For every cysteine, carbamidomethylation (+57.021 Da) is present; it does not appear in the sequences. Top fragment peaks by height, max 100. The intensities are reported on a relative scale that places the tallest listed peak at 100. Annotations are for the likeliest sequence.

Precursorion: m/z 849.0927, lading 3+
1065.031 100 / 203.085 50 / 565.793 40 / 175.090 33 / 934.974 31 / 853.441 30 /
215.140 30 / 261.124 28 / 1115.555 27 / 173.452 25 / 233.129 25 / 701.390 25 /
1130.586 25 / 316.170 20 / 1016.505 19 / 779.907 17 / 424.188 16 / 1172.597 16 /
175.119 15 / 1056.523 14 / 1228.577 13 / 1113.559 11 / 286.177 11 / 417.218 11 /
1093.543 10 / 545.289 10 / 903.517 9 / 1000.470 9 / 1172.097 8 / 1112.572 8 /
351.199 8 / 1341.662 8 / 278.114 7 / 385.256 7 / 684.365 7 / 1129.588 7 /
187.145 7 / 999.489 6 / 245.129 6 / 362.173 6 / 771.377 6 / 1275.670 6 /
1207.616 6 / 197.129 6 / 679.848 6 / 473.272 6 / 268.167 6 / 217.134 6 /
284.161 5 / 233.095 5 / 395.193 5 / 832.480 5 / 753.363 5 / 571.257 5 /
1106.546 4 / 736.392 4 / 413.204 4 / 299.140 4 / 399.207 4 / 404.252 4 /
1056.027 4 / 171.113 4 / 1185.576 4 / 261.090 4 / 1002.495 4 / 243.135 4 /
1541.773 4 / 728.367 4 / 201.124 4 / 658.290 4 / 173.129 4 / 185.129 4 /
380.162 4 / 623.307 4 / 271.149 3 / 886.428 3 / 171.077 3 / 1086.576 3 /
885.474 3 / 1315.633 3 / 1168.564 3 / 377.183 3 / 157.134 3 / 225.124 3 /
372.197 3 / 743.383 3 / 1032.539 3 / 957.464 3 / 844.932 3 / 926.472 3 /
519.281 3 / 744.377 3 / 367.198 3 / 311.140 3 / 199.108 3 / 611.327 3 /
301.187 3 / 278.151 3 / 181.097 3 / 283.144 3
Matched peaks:
1065.031 → y17^2
203.085 → b2
565.793 → y9^2
175.090 → a2
934.974 → y15^2
853.441 → y14^2
215.140 → int IT
261.124 → int PY
1115.555 → y18^2
233.129 → int PY-CO
701.390 → y5
1130.586 → y9
316.170 → b3
1016.505 → y16^2
779.907 → y13^2
424.188 → int PYY
1172.597 → y19^2 isotope
175.119 → y1
1056.523 → y17-NH3^2
1228.577 → y10-NH3
1113.559 → y9-NH3
286.177 → int AIT
417.218 → b4
545.289 → y4
1000.470 → y8-NH3
1172.097 → y19^2
1112.572 → y9-H2O
351.199 → y5^2
1341.662 → y11-NH3
385.256 → y3
684.365 → y5-NH3
187.145 → int IT-CO
999.489 → y8-H2O
362.173 → int TPY
771.377 → int PYYFSL
1207.616 → y20^2
197.129 → int IT-H2O
679.848 → y11^2
268.167 → int AIT-H2O
571.257 → int PYYF
1106.546 → y18-H2O^2
736.392 → y12^2
399.207 → b4-H2O
1056.027 → y17-H2O^2
171.113 → int TP-CO
1541.773 → y13-NH3
201.124 → int SL
658.290 → int PYYFS
173.129 → int SL-CO
185.129 → int AI
623.307 → y10^2
886.428 → y7-NH3
157.134 → int AI-CO
844.932 → y14-NH3^2
311.140 → int YF
199.108 → int TP
181.097 → int TP-H2O
283.144 → int YF-CO
Likeliest peptide: MAITPYYFSLIDLNSDRCPIR 99%
Modified residues: only the fixed ones
Molecular formula: C114H177N29O33S2
Error: +2.3 ppm
Bonds covered: 16 of 20
Source protein: L-lysine 2,3-aminomutase (kamA, Q8RHX4)
Protein positions: 59-79
Order taken from the database: L13-D16, P19-I20

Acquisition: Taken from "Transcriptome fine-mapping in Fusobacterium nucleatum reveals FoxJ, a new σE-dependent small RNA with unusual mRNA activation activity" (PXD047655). organism=Fusobacterium nucleatum subsp. nucleatum ATCC 23726. Cleavage enzyme: trypsin. Fragment spectra were generated by HCD and measured on Orbitrap Fusion.